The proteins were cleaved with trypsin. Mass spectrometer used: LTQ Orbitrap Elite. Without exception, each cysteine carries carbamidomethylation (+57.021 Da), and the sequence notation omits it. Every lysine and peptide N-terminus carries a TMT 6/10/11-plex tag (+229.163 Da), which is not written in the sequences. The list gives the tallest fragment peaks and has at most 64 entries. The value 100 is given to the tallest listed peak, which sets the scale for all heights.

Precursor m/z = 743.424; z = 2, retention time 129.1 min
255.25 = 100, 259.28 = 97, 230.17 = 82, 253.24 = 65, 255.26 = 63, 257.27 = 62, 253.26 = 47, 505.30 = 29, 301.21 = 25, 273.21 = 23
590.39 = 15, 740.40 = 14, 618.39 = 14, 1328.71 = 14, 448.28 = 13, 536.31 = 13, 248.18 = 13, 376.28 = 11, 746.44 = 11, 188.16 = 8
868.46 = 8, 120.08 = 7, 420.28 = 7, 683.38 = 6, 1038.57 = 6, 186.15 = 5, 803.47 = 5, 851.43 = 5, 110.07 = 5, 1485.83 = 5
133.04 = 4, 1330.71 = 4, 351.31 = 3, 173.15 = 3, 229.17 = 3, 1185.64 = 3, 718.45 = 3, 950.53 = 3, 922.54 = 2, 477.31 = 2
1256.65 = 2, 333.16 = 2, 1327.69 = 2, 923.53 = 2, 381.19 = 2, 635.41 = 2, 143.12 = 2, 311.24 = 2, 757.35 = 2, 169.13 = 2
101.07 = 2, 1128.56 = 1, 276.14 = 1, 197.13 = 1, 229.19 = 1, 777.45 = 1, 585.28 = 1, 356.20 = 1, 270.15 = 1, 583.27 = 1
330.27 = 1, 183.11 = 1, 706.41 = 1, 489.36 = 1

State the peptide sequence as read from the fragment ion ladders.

Precursor neutral mass is 1484.833 Da (m/z 743.424, charge state 2+).

The y-ion series, read from the C-terminus, with a start of 19.018 (water plus a proton):
y1 376.28: +357.26 = K(+229.16)
y2 536.31: +160.03 = C(+57.02)
y3 683.38: +147.07 = F
y4 740.40: +57.02 = G
y5 868.46: +128.06 = Q
y7 1038.57: +170.11 = a mass that would fit A + V, or G + L/I
y8 1185.64: +147.07 = F
MH+ minus the last y ion: 300.20 = A with the terminal +229.16

With a proton (1.007) as the starting point, the b ladder from the N-terminus reads:
b1 301.21: +300.20 = A with the terminal +229.16
b2 448.28: +147.07 = F
b3 505.30: +57.02 = G
b4 618.39: +113.09 = L/I
b5 746.44: +128.05 = Q
b6 803.47: +57.03 = G
b7 950.53: +147.06 = F
Last b ion to whole peptide (MH+, less water): 517.30 = a mass that would fit C(+57.02) + K(+229.16)

With a calculated mass of 1484.822 Da, AFGIQGFCK is the matched peptide. The mass differences alone cannot distinguish L from I.

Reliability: 0.99
Peak identities: imm Q (101.07), imm F (120.08), imm C(cam) (133.04), whole tag (230.17), a1 (273.21), b1 (301.21), QGF internal (333.16), GIQG internal (356.20), y1 (376.28), a2 (420.28), b2 (448.28), a3 (477.31), b3 (505.30), y2 (536.31), a4 (590.39), b4 (618.39), y3 (683.38), a5 (718.45), y4 (740.40), b5 (746.44), b6 (803.47), y5-NH3 (851.43), y5 (868.46), a7 (922.54), b7 (950.53), y7 (1038.57), y8 (1185.64), p (1485.83)